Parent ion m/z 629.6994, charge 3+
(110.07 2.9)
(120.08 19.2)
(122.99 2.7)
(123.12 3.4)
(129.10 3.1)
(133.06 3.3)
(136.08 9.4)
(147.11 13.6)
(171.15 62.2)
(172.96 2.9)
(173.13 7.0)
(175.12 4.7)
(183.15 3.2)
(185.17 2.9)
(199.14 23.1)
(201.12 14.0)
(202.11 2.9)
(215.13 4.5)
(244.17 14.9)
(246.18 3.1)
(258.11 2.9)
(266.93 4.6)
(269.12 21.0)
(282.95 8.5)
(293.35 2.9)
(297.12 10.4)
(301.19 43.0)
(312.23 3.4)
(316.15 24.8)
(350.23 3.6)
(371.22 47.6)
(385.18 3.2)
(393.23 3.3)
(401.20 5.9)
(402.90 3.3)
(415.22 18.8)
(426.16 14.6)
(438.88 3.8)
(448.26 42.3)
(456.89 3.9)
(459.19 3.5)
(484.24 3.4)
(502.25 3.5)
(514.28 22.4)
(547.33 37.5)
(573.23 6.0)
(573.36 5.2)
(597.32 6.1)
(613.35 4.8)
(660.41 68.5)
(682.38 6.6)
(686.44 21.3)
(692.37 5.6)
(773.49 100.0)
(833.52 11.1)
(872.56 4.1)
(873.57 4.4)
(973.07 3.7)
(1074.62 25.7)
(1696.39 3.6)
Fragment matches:
* 147.11 = y1 +K
* 244.17 = y2 +P
* 301.19 = y3 +G
* 448.26 = y4 +F
* 547.33 = y5 +V
* 660.41 = y6 +L
* 773.49 = y7 +L
* 872.56 = y8 +V
* 1074.62 = y10 +DS
* 199.14 = b2 +VV
* 401.20 = b4 +SD
* 514.28 = b5 +I
* 613.35 = b6 +V
* 129.10 = y1-18
* 682.38 = b7-18
* 171.15 = a2
* 173.13 = internal SL-28
* 201.12 = internal SL
* 316.15 = internal SDI
* 415.22 = internal VSDI
* 120.08 = immonium F
* 873.57 = y8 M+1
Candidate: VVSDIVSLDSVLLVFGPK - near certain
Calculated monoisotopic mass: 1886.0765 Da | Mass error: -0.1 ppm | Bond coverage: 13 of 17 | Order taken from the database: S3-D4, S7-L8, D9-S10

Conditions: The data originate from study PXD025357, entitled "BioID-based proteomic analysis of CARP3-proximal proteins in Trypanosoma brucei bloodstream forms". Organism: Trypanosoma brucei. Sample details: material: cells; time: bloodstream form. Digestion enzyme: trypsin. The spectra were recorded on Q Exactive. Processing: isotope clusters collapsed and converted to charge 1; other peaks left as measured.